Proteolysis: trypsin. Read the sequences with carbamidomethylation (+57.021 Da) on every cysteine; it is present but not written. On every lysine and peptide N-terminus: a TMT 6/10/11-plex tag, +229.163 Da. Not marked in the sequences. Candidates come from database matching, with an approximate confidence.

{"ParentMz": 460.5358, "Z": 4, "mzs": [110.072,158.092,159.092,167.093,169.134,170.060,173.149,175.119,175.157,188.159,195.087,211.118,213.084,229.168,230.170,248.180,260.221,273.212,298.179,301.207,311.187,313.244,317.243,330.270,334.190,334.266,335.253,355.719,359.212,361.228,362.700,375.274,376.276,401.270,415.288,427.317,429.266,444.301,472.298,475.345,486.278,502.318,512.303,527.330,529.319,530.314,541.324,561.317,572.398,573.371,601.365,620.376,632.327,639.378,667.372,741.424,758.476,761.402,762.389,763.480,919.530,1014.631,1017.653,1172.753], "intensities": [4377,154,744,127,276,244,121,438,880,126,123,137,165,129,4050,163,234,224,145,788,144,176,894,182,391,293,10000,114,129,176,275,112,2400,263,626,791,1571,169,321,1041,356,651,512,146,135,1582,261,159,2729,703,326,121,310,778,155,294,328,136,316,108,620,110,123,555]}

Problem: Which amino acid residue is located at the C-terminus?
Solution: K, lysine.

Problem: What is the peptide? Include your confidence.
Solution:
1. AQTHGKWPVK (confidence 99%)

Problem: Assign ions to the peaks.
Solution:
  110.072 imm H
  159.092 imm W
  167.093 internal HG-CO
  195.087 internal HG
  230.170 cleaved tag
  273.212 a_1+
  301.207 b_1+
  334.190 b_4++
  362.700 b_5++
  376.276 y_1+
  401.270 a_2+
  415.288 internal GK
  429.266 b_2+
  475.345 y_2+
  502.318 a_3+
  512.303 b_3-H2O+
  530.314 b_3+
  572.398 y_3+
  601.365 internal GKW
  639.378 a_4+
  667.372 b_4+
  758.476 y_4+
  1172.753 y_6+